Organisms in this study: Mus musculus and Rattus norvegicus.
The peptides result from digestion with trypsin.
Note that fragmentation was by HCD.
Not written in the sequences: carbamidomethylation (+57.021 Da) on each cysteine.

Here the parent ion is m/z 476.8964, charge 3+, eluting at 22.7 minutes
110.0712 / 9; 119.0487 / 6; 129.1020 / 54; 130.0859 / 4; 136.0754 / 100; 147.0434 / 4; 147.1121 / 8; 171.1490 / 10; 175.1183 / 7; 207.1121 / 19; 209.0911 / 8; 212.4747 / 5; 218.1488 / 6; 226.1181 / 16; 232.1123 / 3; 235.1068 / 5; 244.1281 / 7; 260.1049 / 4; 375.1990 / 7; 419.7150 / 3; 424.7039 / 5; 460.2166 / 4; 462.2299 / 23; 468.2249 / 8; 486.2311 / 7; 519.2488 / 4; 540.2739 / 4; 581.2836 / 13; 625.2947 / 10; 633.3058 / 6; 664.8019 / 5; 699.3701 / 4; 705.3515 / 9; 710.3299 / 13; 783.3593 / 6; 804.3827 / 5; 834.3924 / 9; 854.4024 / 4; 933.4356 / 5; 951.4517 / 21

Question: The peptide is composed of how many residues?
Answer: It has 14 residues.

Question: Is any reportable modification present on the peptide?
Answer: The answer is no.

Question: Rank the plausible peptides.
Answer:
1. YADKPAGTYSGGNK, confident, 99%

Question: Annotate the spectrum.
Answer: 147.1121 y1, 375.1990 y4, 462.2299 y5, 625.2947 y6, 783.3593 y8, 854.4024 y9, 951.4517 y10, 540.2739 y11++, 633.3058 y13++, 235.1068 b2, 804.3827 b8, 129.1020 y1-H2O, 130.0859 y1-NH3, 244.1281 y2-NH3, 933.4356 y10-H2O, 460.2166 b4-H2O, 207.1121 a2, 226.1181 int. PAG, 136.0754 immonium Y